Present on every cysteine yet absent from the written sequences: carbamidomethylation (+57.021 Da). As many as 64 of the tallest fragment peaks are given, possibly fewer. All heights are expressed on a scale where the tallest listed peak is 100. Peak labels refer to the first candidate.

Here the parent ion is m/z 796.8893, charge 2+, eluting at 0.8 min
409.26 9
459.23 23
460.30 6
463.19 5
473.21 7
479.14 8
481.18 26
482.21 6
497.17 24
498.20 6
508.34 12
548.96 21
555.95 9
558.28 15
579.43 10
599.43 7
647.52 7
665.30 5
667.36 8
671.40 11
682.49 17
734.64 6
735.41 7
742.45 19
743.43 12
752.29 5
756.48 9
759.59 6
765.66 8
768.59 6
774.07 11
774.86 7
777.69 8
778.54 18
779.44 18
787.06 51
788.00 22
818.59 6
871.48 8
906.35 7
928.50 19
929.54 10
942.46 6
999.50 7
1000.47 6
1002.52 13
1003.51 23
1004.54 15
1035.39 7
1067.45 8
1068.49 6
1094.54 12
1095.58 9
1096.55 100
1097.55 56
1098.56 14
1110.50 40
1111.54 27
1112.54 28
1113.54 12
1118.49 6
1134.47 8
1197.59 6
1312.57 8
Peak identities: nothing assigned
Peptide call: no confident match

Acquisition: Cleavage enzyme: trypsin. Instrument | LTQ Orbitrap Velos. MS2 resolution: low (0.5 m/z tolerance).